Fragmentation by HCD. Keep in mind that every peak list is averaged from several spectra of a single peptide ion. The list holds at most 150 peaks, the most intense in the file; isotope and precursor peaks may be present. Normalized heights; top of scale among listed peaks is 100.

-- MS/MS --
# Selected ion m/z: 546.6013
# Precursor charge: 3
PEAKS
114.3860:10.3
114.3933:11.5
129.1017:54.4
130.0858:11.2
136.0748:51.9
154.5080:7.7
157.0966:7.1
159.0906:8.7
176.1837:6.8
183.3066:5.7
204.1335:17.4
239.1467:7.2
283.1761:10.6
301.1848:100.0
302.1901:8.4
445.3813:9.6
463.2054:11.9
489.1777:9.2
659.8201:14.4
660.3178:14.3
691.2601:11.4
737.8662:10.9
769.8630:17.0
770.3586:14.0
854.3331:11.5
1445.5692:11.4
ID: VGYMHWYQQK(ox)PGK
Assignment confidence: good
PTMs: oxidation on K10
Bond coverage: 5 of 12
Order not fixed by the main ion series: M4-K10, G12-K13
Assignments: 129.10: a2 | 130.09: y1-NH3 | 136.07: imm. Y | 157.10: b2 | 159.09: imm. W | 204.13: y2 | 283.18: y3-H2O | 301.18: y3 | 302.19: y3 isotope | 659.82: y10 2+ | 660.32: y10 2+ isotope | 769.86: y12 2+ | 770.36: y12 2+ isotope